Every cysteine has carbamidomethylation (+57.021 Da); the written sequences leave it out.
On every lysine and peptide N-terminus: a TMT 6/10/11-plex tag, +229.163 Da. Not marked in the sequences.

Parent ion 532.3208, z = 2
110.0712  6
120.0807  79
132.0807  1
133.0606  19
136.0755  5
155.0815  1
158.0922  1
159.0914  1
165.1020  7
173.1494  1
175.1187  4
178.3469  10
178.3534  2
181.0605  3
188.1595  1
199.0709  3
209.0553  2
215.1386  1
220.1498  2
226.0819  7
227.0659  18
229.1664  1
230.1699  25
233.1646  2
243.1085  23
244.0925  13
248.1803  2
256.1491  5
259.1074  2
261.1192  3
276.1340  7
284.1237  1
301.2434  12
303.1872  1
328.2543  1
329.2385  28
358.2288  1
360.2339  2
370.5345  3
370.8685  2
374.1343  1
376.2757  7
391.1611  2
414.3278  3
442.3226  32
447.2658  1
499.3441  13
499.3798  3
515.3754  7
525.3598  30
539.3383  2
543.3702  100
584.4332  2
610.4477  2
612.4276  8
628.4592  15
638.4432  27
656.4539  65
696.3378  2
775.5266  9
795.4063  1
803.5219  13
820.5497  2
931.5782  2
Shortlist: {"VLTLFQN": "almost certain, 99%"}
PTMs: only the fixed ones; Intensity explained: 78%; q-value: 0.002; Protein match: Armadillo repeat-containing protein 10 (ARMC10, Q8N2F6); Residues: 280-286; Observed mass: 1062.627 Da; Residues the ladder does not order: none
Peaks accounted for:
133.0606 y1+
261.1192 y2+
329.2385 b1+
442.3226 b2+
543.3702 b3+
656.4539 b4+
803.5219 b5+
931.5782 b6+
243.1085 y2-H2O+
244.0925 y2-NH3+
391.1611 y3-NH3+
525.3598 b3-H2O+
638.4432 b4-H2O+
301.2434 a1+
414.3278 a2+
515.3754 a3+
628.4592 a4+
775.5266 a5+
215.1386 internal LT
276.1340 internal FQ
120.0807 imm. F
230.1699 tag ion

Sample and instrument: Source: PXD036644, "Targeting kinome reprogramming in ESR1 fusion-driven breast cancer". The study covers Homo sapiens and Mus musculus. Recorded for this sample: material: patient-derived xenograft tumor; clinical group: ER-positive breast cancer; fraction: 04. The digestion used trypsin. MS2 spectra: HCD, acquired on LTQ Orbitrap.